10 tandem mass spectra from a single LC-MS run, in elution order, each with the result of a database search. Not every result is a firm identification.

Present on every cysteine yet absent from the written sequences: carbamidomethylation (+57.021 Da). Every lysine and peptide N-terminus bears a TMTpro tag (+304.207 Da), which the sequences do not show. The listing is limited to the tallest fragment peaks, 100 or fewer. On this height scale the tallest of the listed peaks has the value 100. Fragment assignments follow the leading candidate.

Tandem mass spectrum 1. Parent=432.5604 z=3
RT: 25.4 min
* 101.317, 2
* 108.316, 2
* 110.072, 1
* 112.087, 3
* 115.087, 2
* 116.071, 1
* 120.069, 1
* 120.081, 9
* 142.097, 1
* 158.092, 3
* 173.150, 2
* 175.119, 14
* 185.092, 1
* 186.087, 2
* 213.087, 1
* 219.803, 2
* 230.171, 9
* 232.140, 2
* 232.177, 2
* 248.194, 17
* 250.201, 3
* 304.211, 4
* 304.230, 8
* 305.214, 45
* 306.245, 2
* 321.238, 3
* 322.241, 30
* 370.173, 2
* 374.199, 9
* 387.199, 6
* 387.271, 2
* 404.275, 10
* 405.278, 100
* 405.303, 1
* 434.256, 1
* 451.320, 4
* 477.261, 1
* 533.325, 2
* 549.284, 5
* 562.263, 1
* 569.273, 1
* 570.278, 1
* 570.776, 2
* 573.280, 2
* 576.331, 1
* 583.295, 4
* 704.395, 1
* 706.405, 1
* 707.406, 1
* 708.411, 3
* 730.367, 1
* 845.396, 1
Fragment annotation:
y1 +R	175.12
y3 +PD	387.20
y6 2+ +FGR	374.20
b1 +E	434.26
b2 +D	549.28
y1-NH3	158.09
y3-NH3	370.17
y5-NH3	583.30
y6-NH3	730.37
y7-NH3	845.40
imm. R-NH3	112.09
imm. F	120.08
tag ion	305.21
Peptide candidates:
* EDFGRPDR | 60%
* anything else | 40%
Measured neutral mass: 1294.659 Da

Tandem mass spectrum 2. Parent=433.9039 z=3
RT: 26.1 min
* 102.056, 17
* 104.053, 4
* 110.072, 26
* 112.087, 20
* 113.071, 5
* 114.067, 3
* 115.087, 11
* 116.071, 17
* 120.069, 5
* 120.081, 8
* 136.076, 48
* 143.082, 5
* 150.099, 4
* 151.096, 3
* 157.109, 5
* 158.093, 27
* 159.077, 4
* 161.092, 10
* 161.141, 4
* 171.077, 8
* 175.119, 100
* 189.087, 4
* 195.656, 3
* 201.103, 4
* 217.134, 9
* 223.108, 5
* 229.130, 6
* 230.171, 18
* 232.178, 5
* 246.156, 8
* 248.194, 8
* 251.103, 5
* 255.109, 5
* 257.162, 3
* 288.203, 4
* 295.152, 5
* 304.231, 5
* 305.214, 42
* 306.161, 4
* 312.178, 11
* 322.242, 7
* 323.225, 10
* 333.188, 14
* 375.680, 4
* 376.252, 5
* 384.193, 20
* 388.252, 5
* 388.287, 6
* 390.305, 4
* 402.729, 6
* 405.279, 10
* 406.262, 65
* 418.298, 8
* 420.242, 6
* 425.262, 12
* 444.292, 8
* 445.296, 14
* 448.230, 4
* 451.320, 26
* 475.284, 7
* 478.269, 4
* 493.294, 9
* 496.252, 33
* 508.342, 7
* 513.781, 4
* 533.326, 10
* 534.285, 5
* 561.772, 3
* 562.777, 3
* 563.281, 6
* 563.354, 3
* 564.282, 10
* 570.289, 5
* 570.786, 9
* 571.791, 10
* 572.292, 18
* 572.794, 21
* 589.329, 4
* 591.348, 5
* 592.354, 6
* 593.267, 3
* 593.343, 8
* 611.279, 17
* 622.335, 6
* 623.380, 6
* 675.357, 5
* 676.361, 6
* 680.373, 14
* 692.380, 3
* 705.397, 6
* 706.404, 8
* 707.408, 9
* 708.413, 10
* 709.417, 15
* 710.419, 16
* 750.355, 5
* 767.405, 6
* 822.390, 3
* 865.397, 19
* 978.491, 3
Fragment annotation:
y1 +R	175.12
y2 +A	246.16
y3 +S	333.19
y4 +Y	496.25
y5 +D	611.28
y6 2+ +R	384.19
b1 +I	418.30
b2 +D	533.33
b4 2+ +RD	402.73
y1-H2O	157.11
y1-NH3	158.09
y2-NH3	229.13
y5-H2O	593.27
y6-NH3	750.36
y6-NH3 2+	375.68
a1	390.31
imm. R-NH3	112.09
imm. Y	136.08
tag ion	305.21
Peptide candidates:
* IDRDYSAR | 99%
Molecular formula: C49[13C]7H91N15[15N]2O18
Theoretical neutral mass: 1298.6904 Da
Cleavages seen: 7 of 7
Measured neutral mass: 1298.690 Da
Residues whose order the peaks leave open: none

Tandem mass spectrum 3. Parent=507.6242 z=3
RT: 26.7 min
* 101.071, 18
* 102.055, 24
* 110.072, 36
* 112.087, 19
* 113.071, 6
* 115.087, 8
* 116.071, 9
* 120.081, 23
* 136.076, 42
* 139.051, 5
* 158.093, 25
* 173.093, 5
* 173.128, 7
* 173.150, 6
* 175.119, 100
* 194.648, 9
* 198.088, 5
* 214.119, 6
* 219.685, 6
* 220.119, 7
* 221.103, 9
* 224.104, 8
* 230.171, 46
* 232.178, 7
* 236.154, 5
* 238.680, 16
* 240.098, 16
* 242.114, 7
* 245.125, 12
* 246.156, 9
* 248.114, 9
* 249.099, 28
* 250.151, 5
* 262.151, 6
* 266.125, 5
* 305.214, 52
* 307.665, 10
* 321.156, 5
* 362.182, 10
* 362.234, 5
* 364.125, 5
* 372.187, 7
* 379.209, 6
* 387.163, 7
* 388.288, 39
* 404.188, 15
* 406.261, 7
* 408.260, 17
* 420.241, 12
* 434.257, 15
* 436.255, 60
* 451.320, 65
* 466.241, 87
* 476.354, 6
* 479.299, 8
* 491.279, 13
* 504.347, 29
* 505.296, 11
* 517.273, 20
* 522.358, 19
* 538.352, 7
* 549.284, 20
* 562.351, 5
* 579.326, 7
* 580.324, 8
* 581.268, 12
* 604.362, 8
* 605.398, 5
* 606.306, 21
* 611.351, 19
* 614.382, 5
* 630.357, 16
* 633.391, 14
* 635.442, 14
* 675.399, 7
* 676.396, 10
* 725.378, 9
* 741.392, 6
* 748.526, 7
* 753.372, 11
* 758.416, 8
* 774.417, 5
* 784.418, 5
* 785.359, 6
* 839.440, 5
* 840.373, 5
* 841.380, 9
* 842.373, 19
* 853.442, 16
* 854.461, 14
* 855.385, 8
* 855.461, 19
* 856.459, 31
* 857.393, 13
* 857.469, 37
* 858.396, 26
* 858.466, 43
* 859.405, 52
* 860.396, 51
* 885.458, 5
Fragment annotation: no ion series assigned
Peptide candidates: unidentified
Measured neutral mass: 1519.851 Da

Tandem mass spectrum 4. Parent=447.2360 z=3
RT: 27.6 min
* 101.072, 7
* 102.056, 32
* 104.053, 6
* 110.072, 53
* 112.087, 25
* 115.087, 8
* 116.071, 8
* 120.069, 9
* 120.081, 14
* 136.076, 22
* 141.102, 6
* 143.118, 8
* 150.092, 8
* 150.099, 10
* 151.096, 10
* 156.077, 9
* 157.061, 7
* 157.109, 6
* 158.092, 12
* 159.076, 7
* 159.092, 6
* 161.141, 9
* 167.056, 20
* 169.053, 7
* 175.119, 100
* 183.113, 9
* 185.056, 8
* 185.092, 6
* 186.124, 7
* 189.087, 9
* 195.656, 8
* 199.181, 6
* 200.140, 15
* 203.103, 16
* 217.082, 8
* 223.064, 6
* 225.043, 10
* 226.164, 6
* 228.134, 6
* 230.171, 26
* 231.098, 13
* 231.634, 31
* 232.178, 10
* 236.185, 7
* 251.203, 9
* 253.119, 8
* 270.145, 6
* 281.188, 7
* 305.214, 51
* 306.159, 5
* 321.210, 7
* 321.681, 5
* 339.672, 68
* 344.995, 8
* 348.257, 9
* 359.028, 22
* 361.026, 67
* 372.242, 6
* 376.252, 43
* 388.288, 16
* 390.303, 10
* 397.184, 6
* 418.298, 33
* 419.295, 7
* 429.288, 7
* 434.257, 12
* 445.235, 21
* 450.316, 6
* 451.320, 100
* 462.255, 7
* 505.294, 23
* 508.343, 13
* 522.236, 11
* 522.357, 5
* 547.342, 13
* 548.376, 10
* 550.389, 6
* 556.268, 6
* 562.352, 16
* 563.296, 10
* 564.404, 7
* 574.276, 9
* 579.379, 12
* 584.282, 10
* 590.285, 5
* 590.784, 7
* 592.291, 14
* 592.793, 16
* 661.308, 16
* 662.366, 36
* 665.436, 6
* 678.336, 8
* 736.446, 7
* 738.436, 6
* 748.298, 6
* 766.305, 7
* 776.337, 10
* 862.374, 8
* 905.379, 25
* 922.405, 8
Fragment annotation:
y1 +R	175.12
y3 2+ +MR	231.63
y5 +SE	678.34
y5 2+	339.67
y6 2+ +D	397.18
y7 +E	922.41
b1 +I	418.30
b2 +E	547.34
b3 +D	662.37
y1-H2O	157.11
y1-NH3	158.09
y3-NH3	445.24
y4-NH3	574.28
y5-NH3	661.31
y6-NH3	776.34
y7-NH3	905.38
a1	390.30
imm. E	102.06
imm. M	104.05
imm. R-NH3	112.09
tag ion	305.21
Peptide candidates:
* IEDSEMRR | 80%
* anything else | 20%
Measured neutral mass: 1338.686 Da

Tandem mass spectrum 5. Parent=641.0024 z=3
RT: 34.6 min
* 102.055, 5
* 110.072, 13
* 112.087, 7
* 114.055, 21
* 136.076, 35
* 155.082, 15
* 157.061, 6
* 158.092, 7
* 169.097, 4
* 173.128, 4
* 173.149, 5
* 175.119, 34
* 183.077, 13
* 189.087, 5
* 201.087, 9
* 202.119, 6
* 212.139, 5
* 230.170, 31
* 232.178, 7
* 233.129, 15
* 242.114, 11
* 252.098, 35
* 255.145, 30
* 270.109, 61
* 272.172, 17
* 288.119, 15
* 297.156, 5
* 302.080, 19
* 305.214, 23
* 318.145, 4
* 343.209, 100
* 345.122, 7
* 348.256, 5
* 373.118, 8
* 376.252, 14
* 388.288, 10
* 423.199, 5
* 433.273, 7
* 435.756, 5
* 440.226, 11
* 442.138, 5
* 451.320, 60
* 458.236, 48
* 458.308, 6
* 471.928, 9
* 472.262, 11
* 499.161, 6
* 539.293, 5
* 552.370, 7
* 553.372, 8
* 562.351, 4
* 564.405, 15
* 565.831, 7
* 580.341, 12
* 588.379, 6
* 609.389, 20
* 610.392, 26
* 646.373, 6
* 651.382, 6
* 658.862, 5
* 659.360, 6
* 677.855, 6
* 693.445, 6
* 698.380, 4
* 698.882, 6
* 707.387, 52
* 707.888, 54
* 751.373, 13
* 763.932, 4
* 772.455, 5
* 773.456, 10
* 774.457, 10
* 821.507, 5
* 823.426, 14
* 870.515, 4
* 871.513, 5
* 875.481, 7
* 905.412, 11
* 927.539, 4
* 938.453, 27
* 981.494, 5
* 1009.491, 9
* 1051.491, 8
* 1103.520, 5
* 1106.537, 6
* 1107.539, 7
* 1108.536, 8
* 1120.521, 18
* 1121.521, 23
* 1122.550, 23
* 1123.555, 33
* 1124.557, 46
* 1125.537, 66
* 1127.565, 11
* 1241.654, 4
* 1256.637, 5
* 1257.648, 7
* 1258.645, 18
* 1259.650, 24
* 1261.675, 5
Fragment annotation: no ion series assigned
Peptide candidates: unassigned
Measured neutral mass: 1919.985 Da

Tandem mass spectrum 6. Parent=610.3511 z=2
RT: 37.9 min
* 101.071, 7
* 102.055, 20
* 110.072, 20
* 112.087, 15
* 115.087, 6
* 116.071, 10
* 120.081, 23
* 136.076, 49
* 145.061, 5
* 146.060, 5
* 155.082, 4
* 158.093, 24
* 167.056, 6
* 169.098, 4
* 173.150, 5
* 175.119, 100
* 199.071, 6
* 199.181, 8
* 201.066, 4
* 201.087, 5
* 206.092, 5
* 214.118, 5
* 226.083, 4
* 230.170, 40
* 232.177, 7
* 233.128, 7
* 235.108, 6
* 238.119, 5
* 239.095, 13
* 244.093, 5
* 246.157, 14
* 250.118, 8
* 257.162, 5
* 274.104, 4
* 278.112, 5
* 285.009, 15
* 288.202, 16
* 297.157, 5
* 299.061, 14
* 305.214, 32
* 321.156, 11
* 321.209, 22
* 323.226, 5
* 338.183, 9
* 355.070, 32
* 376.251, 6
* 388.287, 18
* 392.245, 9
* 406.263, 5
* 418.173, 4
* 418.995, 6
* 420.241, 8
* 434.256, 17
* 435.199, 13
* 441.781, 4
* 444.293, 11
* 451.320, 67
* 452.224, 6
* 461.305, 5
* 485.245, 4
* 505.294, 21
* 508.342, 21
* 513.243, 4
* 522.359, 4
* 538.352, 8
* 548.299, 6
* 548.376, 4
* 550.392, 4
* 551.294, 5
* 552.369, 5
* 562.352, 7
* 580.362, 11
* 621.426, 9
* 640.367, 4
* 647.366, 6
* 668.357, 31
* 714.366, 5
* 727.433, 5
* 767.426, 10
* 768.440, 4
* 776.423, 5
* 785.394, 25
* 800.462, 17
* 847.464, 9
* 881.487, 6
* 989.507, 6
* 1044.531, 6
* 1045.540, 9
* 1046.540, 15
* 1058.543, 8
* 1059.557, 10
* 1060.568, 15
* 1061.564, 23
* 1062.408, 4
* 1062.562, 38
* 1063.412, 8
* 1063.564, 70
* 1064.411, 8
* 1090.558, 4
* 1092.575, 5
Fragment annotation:
y1 +R	175.12
y4 +AVV	444.29
y7 +QVE	800.46
b1 +D	420.24
b2 +Q	548.30
b3 +V	647.37
y1-NH3	158.09
y2-NH3	257.16
a1	392.25
imm. Q	101.07
imm. E	102.06
imm. R-NH3	112.09
tag ion	305.21
Peptide candidates:
* DQVEAVVR | 75%
* anything else | 25%
Measured neutral mass: 1218.688 Da

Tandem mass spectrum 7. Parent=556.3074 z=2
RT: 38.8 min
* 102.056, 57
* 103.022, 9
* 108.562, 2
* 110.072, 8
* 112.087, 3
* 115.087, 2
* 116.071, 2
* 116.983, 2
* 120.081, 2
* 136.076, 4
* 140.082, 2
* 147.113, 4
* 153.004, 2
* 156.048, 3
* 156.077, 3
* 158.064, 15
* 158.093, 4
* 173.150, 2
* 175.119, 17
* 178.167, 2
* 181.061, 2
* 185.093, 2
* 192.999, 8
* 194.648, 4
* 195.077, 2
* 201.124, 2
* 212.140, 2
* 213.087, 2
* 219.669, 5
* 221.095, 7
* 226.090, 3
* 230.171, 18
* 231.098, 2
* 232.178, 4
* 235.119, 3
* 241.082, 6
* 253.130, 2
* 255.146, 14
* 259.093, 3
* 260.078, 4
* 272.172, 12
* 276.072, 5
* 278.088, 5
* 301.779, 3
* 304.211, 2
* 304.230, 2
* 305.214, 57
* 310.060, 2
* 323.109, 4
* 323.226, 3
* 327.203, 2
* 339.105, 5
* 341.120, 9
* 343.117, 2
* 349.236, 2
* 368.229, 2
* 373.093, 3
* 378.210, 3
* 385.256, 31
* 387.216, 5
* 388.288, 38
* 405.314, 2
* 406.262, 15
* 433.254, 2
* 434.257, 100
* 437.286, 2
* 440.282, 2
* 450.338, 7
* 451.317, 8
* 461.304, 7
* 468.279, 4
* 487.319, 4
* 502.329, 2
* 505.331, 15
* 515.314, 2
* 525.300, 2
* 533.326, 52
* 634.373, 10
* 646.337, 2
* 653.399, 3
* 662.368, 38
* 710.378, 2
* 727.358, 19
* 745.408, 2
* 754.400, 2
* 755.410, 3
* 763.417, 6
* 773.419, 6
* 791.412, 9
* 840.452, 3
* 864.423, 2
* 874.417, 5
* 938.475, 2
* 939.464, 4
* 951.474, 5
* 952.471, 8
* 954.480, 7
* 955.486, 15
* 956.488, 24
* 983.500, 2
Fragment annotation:
y1 +R	175.12
y2 +P	272.17
y3 +L	385.26
b1 +Y	468.28
b2 +G	525.30
b4 +SD	727.36
y1-NH3	158.09
y2-NH3	255.15
y3-NH3	368.23
a1	440.28
imm. R-NH3	112.09
imm. Y	136.08
tag ion	305.21
Peptide candidates:
* YGSDLPR | 55%
* anything else | 45%
Measured neutral mass: 1110.600 Da

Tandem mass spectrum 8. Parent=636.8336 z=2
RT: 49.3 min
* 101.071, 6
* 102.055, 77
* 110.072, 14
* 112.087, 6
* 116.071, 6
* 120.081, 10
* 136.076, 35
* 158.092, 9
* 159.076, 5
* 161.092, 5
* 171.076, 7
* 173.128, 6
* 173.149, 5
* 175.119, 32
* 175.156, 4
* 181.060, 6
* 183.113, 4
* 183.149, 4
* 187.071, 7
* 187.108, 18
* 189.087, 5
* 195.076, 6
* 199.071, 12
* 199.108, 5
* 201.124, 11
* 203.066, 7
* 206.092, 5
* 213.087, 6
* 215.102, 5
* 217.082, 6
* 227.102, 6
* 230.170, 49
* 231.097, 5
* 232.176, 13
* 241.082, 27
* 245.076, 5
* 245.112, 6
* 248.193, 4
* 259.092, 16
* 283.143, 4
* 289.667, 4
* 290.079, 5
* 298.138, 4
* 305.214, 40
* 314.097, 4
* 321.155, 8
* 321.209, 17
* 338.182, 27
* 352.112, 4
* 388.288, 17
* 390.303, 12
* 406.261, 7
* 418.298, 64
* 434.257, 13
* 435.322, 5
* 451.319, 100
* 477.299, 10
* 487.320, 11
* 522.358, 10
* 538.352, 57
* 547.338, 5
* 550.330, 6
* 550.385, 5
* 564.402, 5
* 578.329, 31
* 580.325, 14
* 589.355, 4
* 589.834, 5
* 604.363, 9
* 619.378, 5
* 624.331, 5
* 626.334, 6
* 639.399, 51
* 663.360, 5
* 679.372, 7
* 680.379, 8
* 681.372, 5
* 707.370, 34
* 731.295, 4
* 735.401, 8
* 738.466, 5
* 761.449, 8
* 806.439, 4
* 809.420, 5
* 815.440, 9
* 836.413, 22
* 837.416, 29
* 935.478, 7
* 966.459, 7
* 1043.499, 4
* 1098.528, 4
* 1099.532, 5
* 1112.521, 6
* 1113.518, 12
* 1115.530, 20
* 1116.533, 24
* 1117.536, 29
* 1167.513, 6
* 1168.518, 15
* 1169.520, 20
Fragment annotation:
y1 +R	175.12
y2 +Y	338.18
b1 +E	434.26
b2 +L	547.34
b3 +G	604.36
b4 +M	735.40
b5 +A	806.44
b6 +E	935.48
y1-NH3	158.09
y2-NH3	321.16
a1	406.26
imm. E	102.06
imm. R-NH3	112.09
imm. Y	136.08
tag ion	305.21
Peptide candidates:
* ELGMAEYR | 85%
* anything else | 15%
Molecular formula: C49[13C]7H90N12[15N]2O17S
Theoretical neutral mass: 1271.6505 Da
Cleavages seen: 7 of 7
Measured neutral mass: 1271.653 Da
Residues whose order the peaks leave open: none
Looks chimeric with: LCEEESDVTSK [z=3] - y1 451.32, y2 538.35, b2 578.33, y3 639.40, b3 707.37, y4 738.47, b4 836.41, b7 1167.51

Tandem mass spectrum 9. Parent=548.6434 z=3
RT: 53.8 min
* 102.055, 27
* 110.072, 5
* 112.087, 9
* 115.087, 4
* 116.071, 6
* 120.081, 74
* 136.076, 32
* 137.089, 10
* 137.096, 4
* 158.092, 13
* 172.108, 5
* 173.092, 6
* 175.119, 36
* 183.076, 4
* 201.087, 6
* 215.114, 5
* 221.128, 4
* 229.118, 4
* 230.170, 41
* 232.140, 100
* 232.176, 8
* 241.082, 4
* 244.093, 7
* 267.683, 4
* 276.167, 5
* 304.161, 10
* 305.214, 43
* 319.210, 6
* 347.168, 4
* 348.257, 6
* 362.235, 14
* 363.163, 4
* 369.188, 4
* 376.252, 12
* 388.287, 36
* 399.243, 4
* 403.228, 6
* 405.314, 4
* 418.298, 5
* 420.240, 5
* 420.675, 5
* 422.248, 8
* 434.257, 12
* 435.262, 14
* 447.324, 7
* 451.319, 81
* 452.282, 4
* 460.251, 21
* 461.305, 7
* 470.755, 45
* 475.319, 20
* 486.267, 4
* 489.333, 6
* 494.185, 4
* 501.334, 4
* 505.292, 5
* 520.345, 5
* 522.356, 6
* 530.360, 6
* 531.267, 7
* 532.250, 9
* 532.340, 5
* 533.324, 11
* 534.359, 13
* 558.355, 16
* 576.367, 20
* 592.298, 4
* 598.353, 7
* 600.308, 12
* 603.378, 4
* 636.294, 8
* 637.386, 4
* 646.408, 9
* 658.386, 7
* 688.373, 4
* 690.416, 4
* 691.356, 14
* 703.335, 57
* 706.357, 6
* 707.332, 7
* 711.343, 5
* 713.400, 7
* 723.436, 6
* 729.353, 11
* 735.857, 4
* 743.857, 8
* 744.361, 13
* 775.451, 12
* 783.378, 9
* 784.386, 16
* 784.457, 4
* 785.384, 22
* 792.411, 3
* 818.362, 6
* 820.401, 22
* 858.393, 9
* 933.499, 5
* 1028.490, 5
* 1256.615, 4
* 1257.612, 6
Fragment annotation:
y1 +K	451.32
y2 +M[Oxidation]	598.35
b1 +A	376.25
b2 +E	505.29
b4 +GE	691.36
b5 +E	820.40
y2-CH4SO	534.36
a1	348.26
imm. E	102.06
tag ion	305.21
Peptide candidates:
* AEGEELIM[Oxidation]K | 85%
* anything else | 15%
Molecular formula: C59[13C]14H124N12[15N]4O23S
Theoretical neutral mass: 1642.9097 Da
Cleavages seen: 6 of 8
Measured neutral mass: 1642.908 Da
Residues whose order the peaks leave open: G3-E4

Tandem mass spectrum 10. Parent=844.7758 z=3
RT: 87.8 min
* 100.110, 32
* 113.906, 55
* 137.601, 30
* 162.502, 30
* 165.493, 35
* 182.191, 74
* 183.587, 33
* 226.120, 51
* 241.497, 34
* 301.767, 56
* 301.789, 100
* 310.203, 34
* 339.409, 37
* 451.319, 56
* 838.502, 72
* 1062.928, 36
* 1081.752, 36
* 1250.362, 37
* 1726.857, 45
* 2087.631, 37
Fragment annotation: no ion series assigned
Peptide candidates: no reliable match
Measured neutral mass: 2531.306 Da

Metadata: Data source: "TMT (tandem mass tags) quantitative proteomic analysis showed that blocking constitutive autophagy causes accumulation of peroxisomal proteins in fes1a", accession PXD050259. Sample source (organism): Arabidopsis thaliana. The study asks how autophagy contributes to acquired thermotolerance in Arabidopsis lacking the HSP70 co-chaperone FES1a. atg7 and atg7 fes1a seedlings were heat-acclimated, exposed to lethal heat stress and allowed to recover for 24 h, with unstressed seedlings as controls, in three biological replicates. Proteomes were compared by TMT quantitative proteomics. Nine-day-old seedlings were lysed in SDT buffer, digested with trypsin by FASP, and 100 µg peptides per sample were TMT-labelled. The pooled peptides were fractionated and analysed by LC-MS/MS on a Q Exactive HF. Conditions of this sample: material: seedlings; medium: MS solid medium. Cleaved with trypsin. Run on Q Exactive HF, fragmented with HCD.